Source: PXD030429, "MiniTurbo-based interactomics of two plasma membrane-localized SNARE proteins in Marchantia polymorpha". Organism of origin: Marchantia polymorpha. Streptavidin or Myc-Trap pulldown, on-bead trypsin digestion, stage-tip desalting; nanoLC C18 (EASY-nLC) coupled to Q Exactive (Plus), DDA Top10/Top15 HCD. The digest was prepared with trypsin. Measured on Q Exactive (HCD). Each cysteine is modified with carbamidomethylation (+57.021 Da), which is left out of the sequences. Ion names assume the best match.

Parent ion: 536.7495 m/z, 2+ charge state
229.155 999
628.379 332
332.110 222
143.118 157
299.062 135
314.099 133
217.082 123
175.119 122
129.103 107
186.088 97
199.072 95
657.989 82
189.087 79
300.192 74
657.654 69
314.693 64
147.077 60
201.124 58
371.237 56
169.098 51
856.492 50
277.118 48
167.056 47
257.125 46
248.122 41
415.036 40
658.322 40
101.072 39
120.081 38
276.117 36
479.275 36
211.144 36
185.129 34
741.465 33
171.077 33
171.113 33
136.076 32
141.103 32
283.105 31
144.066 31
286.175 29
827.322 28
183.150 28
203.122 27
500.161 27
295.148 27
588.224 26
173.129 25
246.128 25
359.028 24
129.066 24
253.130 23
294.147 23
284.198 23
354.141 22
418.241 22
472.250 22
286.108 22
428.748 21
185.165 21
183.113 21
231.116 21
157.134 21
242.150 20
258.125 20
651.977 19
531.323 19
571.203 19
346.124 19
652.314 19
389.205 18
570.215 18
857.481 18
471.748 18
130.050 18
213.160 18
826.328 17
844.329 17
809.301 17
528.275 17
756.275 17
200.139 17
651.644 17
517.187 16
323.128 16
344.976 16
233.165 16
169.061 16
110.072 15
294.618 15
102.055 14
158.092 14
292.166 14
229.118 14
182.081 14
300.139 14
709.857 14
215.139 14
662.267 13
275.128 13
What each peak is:
- y2, 229.16
- y3, 300.19
- b2, 217.08
- b3, 346.12
- b5, 517.19
- b6, 588.22
- b9, 844.33
- y2-H2O, 211.14
- b2-H2O, 199.07
- b5-NH3, 500.16
- b6-H2O, 570.22
- b6-NH3, 571.20
- b8-NH3, 756.28
- b9-H2O, 826.33
- b9-NH3, 827.32
- a2, 189.09
- int AGQ, 257.13
- immonium Q, 101.07
- immonium E, 102.06
Peptide candidates:
1. TDEGNAGQAPL [firm]
Modifications: none; Chemical formula: C43H69N13O19; Monoisotopic mass: 1071.4833 Da; Precursor error: +1.1 ppm; Cleavages seen: 6 of 10; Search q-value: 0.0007; Precursor neutral mass: 1071.484 Da